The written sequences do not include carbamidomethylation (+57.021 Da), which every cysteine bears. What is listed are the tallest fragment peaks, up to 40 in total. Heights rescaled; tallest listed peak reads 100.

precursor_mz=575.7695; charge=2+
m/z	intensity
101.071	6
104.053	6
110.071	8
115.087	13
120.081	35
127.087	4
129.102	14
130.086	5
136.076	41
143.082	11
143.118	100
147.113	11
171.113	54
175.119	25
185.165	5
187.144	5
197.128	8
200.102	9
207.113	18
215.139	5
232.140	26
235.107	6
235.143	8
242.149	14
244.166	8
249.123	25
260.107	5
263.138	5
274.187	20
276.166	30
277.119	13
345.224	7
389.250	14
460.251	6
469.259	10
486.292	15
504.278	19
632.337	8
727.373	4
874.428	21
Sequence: FEASDDPLEK
Confidence: strong, 90%
Modified residues: none; Elemental formula: C50H75N11O20; Calculated monoisotopic mass: 1149.5190 Da; Precursor mass error: +4.7 ppm; Source protein: ABC transporter G family member 11 (ABCG11, Q8RXN0); Location: 324-333; Measured neutral mass: 1149.524 Da; Residues whose order the peaks leave open: F1-E2, A3-D6, P7-E9
Fragment annotation: 120.081 -> imm. F, 129.102 -> y1-H2O, 130.086 -> y1-NH3, 147.113 -> y1, 249.123 -> a2, 277.119 -> b2, 469.259 -> y4-NH3, 486.292 -> y4, 874.428 -> y8

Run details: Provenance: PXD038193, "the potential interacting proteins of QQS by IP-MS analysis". The sample was obtained from Arabidopsis thaliana. Sample details: material: anthers; time: flower stage 12-15; genotype: QQS overexpression (35S:QQS-Flag); extract: anti-FLAG immunoprecipitation. Digestion: trypsin. Fragmentation was carried out by HCD, with LTQ as the instrument.